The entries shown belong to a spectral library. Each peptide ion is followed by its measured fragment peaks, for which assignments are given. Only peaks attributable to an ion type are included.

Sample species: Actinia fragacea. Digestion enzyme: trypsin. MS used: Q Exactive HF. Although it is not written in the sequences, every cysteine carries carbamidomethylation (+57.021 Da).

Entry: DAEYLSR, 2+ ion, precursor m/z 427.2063
102.05	186	imm. E
136.08	295	imm. Y
158.09	49	y1-NH3
159.08	999	a2
169.06	37	b2-H2O
173.09	44	internal-AE-CO
175.12	206	y1
187.07	472	b2
201.09	43	internal-AE
201.12	47	internal-LS
245.12	103	y2-NH3
262.15	293	y2
265.12	51	internal-EY-CO
293.11	59	internal-EY
316.11	108	b3
358.21	58	y3-NH3
375.23	397	y3
538.30	807	y4
649.33	139	y5-H2O
667.34	623	y5
P(correct): 0.99

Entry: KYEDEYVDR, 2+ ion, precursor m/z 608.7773
101.11	102	a1
136.08	848	imm. Y
158.09	78	y1-NH3
175.12	670	y1
275.14	71	b2-NH3
290.14	62	y2
292.17	81	b2
293.11	55	internal-YE
408.14	64	internal-YED
537.18	58	internal-YEDE
552.28	165	y4
600.26	84	parent-NH3^2
681.32	356	y5
796.34	344	y6
907.37	124	y7-H2O
925.39	779	y7
1088.45	999	y8
P(correct): 0.99

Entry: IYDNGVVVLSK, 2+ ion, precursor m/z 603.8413
129.10	144	y1-H2O
130.09	54	y1-NH3
136.08	999	imm. Y
147.11	116	y1
173.13	214	internal-LS-CO
201.12	116	internal-LS
234.14	139	y2
249.16	397	a2
271.14	53	internal-NGV
277.15	85	b2
347.23	129	y3
386.17	70	internal-DNGV
446.30	86	y4
545.36	97	y5
701.45	56	y7
815.50	78	y8
930.52	218	y9
1093.59	132	y10
P(correct): 0.99

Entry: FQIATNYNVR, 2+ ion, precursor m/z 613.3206
120.08	999	imm. F
136.08	124	imm. Y
175.12	159	y1
259.11	150	b2-NH3
276.13	530	b2
551.29	52	y4
665.33	69	y5
766.38	228	y6
837.42	480	y7
950.50	612	y8
1061.53	69	y9-NH3
P(correct): 0.99